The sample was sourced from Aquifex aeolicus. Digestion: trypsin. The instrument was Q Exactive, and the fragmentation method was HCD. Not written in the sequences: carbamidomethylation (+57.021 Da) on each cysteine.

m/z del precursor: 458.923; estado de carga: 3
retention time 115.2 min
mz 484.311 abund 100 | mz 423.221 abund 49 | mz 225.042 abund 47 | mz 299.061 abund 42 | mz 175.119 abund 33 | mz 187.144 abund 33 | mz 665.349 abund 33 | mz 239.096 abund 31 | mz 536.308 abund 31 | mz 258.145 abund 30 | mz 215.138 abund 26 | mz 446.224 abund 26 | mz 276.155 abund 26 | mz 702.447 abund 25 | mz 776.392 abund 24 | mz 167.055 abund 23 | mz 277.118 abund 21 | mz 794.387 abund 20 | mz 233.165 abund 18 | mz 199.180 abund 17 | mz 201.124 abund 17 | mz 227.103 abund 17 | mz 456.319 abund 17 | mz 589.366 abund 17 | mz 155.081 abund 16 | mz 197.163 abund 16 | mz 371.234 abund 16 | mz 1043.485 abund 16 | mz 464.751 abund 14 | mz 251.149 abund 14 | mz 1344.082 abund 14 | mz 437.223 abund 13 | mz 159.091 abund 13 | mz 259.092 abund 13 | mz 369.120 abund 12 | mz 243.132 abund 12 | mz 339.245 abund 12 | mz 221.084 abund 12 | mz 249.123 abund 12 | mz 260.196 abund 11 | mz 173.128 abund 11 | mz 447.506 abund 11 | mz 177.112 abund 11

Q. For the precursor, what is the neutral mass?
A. 1373.747 Da; that is (m/z − 1.00728) times 3.

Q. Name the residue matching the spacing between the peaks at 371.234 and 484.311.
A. Peak-to-peak difference 113.077; matches leucine or isoleucine (L/I), residue mass 113.084.

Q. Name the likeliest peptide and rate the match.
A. KLELPEELFEK (prob. 99%)

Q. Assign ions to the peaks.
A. 276.155 y2 | 423.221 y3 | 536.308 y4 | 665.349 y5 | 794.387 y6 | 446.224 y7(2+) | 371.234 b3 | 484.311 b4 | 258.145 y2-H2O | 776.392 y6-H2O | 437.223 y7-H2O(2+) | 177.112 b3-H2O(2+) | 456.319 a4

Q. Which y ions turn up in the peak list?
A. y2, y3, y4, y5, y6 and y7.

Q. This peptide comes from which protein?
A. Uncharacterized protein aq_372 (aq_372, O66695), residues 39 to 49.

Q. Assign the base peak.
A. The peak at m/z 484.311 belongs to b4, i.e. the first 4 residues (KLEL), charge 1+.

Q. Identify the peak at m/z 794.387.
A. The peak at m/z 794.387 comes from y6, that is, the last 6 residues (EELFEK), charge 1+.